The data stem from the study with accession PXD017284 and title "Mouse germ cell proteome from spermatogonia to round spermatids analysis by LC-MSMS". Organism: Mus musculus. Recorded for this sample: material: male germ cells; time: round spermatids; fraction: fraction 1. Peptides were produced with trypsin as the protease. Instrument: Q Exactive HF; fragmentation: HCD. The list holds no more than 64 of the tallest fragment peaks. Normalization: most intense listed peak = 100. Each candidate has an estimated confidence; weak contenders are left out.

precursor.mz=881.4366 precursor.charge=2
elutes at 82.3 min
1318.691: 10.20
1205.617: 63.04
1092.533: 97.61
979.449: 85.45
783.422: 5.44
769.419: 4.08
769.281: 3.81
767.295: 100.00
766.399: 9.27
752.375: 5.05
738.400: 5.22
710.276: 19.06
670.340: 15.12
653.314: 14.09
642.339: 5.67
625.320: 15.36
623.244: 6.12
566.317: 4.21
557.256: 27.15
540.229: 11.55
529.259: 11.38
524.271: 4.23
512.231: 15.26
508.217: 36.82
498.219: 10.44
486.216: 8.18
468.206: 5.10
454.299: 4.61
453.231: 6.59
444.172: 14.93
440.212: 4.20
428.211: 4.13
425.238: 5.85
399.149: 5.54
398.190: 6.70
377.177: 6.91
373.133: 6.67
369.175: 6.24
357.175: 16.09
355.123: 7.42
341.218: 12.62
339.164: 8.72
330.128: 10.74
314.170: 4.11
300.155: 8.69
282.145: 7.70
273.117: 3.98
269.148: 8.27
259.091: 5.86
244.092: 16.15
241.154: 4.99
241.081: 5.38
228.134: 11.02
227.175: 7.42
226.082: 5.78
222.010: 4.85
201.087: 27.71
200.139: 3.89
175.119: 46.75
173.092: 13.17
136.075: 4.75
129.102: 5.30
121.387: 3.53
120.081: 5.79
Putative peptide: AEENLLLVLGSDMSDR (confidence 99%)
Modifications: none; Elemental formula: C73H124N20O28S; Share of listed intensity explained: 81%; Protein: Conserved oligomeric Golgi complex subunit 4 (Cog4, Q8R1U1); Protein's organism: Mus musculus; Order not fixed by the main ion series: A1-E2, V8-L9, S14-D15
Peak assignments:
- a2, 173.092
- y1, 175.119
- int NL-CO, 200.139
- b2, 201.087
- int EN-H2O, 226.082
- int LL, 227.175
- int NL, 228.134
- int EE-H2O, 241.081
- int EN, 244.092
- int EE, 259.091
- y2-NH3, 273.117
- b3, 330.128
- int ENL-H2O, 339.164
- int NLL, 341.218
- int EEN-H2O, 355.123
- int ENL, 357.175
- int EEN, 373.133
- y3, 377.177
- b4, 444.172
- int NLLL, 454.299
- int EENL, 486.216
- y4, 508.217
- a5, 529.259
- b5-NH3, 540.229
- b5, 557.256
- y5, 623.244
- b6-NH3, 653.314
- b6, 670.340
- y6, 710.276
- b7-NH3, 766.399
- y7, 767.295
- b7, 783.422
- y9, 979.449
- y10, 1092.533
- y11, 1205.617
- y12, 1318.691